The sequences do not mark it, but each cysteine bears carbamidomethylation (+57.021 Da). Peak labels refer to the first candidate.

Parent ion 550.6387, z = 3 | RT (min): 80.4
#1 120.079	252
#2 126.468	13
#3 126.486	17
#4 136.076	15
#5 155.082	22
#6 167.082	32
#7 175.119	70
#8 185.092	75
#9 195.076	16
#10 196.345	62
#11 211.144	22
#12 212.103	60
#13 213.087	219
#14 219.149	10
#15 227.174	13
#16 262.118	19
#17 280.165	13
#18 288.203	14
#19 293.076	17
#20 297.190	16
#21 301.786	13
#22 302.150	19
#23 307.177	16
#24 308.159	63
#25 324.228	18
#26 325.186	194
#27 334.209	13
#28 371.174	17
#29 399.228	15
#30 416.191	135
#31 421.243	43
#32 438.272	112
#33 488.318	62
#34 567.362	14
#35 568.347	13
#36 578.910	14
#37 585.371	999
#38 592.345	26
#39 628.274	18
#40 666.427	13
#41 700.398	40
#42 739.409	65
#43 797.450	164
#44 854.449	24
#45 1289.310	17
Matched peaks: y5+ at 585.371, Imm-F at 120.079, internal PD at 213.087, b3+ at 325.186, y7+ at 797.450, internal PGFN at 416.191, b4+ at 438.272, internal PS at 185.092, y1+ at 175.119, b7+ at 739.409, b3-NH3+ at 308.159, y4+ at 488.318, b2+ at 212.103, b4-NH3+ at 421.243, y6+ at 700.398, internal PS-H2O at 167.082, b6+ at 592.345, internal PI at 211.144, internal PG at 155.082, internal PGF at 302.150, internal FN at 262.118, internal PGFNPD at 628.274, internal PIL at 324.228, b3-H2O+ at 307.177, a3+ at 297.190, b2-NH3+ at 195.076, y7++ at 399.228, y5-H2O+ at 567.362, y2+ at 288.203, internal IL at 227.174, y5-NH3+ at 568.347
Call: NPILPGFNPDPSILR, probability 99%
Precursor error: +0.4 ppm
Share of listed intensity explained: 92%
Backbone bonds with an ion: 11 of 14
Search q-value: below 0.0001
Protein: Beta-xylosidase C-terminal Concanavalin A-like domain-containing protein (SMACR_07274, A0A8S8ZNQ9)
Organism: Sordaria macrospora
Observed mass: 1648.894 Da
Residues the ladder does not order: N1-P2, P5-G6, S12-I13

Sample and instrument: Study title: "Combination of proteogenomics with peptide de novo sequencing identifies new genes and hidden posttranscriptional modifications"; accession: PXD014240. Derived from Sordaria macrospora. Sample conditions: strain: R19027 (wild type); genotype: wild type; genome: PRJNA391581; material: mycelium; time: 7 days; medium: BMM liquid medium; method: trypsin digestion, pH 8. The peptides result from digestion with trypsin.